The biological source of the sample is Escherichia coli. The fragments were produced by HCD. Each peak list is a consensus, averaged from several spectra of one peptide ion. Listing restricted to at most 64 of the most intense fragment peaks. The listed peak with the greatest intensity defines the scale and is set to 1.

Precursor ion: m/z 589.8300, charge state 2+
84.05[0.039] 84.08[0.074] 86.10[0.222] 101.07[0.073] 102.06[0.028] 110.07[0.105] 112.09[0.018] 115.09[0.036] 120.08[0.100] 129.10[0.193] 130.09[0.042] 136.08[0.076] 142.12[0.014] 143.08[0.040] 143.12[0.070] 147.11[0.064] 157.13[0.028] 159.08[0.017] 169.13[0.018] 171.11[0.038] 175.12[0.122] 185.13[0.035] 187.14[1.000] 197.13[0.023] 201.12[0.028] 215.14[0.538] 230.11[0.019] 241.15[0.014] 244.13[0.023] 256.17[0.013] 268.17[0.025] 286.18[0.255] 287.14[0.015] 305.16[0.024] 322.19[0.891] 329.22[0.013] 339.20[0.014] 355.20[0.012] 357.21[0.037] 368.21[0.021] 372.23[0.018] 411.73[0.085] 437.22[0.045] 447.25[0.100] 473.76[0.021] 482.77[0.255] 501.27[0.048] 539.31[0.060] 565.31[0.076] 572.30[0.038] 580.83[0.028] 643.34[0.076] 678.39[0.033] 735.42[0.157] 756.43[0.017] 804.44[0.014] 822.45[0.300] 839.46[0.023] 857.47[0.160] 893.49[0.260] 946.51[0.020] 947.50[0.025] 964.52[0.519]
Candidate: TLAASGIKDFR 0.99
PTMs: none
Share of listed intensity explained: 87%
Bond coverage: 10 of 10
Source protein: Enoyl-[acyl-carrier-protein] reductase [NADH] FabI (fabI, P0AEK4)
Position in protein: 194-204
Order not fixed by the main ion series: none
Fragment assignments: y1 (175.12), y2 (322.19), y3 (437.22), y4 (565.31), y5 (678.39), y6 (735.42), y6^2 (368.21), y7 (822.45), y7^2 (411.73), y8 (893.49), y8^2 (447.25), y9 (964.52), y9^2 (482.77), y10^2 (539.31), b2 (215.14), b3 (286.18), b4 (357.21), b6 (501.27), b9 (857.47), y2-17 (305.16), y7-18 (804.44), y9-18 (946.51), y9-17 (947.50), y9-18^2 (473.76), b2-18 (197.13), b3-18 (268.17), b4-18 (339.20), b9-18 (839.46), a2 (187.14), a4 (329.22), p-18^2 (580.83), int(AA-28) (115.09), int(AA) (143.08), int(GI-28) (143.12), int(LA-28) (157.13), int(AS) (159.08), int(GI) (171.11), int(LA) (185.13), int(AAS) (230.11), int(KD) (244.13), int(LAA) (256.17), int(AASG) (287.14), Imm-K-17 (84.08), Imm-L/I (86.10), Imm-R-17 (112.09), Imm-F (120.08)